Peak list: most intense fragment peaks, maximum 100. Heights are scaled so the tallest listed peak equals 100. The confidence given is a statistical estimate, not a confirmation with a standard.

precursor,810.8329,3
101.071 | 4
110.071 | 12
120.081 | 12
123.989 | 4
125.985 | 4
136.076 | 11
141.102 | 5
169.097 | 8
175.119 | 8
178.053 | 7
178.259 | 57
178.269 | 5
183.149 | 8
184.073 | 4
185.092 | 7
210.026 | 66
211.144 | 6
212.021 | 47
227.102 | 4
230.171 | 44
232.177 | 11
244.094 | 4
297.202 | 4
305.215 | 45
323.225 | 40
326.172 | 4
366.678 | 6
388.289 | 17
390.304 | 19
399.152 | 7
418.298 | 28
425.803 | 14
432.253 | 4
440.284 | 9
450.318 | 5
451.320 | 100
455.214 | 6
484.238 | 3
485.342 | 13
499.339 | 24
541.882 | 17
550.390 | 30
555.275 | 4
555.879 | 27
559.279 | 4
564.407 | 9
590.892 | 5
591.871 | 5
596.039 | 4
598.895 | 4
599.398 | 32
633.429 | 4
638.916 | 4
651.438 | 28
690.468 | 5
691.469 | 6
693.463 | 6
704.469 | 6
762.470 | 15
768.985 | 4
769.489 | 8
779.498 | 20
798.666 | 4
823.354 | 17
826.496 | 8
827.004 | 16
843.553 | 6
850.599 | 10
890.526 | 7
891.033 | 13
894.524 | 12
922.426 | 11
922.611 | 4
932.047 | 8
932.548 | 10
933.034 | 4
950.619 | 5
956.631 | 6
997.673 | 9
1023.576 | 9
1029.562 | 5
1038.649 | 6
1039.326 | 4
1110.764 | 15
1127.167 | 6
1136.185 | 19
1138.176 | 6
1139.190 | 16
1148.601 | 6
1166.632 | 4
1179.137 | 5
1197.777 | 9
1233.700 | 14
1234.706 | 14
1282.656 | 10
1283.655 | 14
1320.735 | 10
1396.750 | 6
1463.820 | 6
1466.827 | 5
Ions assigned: 101.071 (imm. Q) | 120.081 (imm. F) | 305.215 (tag ion) | 390.304 (a1) | 418.298 (b1) | 425.803 (b2++) | 451.320 (y1) | 455.214 (int(PLED)) | 499.339 (b3++) | 550.390 (y2) | 555.879 (b4++) | 590.892 (b5-NH3++) | 599.398 (b5++) | 633.429 (y3-H2O) | 638.916 (b6-H2O++) | 651.438 (y3) | 693.463 (int(K[+304.2071]FI)) | 704.469 (b7++) | 762.470 (y4-NH3) | 768.985 (b8++) | 769.489 (b8++ isotope) | 779.498 (y4) | 826.496 (b9++) | 827.004 (b9++ isotope) | 850.599 (b2) | 890.526 (b10++) | 891.033 (b10++ isotope) | 894.524 (y5) | 932.047 (b11-H2O++) | 932.548 (b11-NH3++) | 997.673 (b3) | 1023.576 (y6) | 1110.764 (b4) | 1197.777 (b5) | 1233.700 (y8) | 1234.706 (y8 isotope) | 1320.735 (y9)
Possible peptides:
- [+304.2071]-LK[+304.2071]FISPLEDQTVK[+304.2071] | 99%
Error: +2.2 ppm; Bond coverage: 11 of 12; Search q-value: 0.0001; From protein: Titin (Ttn, A2ASS6); Position in protein: 13363-13375; Measured neutral mass: 2429.477 Da; Order not shown by the fragments: P6-L7

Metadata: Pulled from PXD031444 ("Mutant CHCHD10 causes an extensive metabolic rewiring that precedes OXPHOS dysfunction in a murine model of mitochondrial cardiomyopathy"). The sample derives from Mus musculus. Conditions of this sample: material: heart. Protease used: trypsin. The spectra come from Orbitrap Fusion Lumos, and fragmentation was by HCD.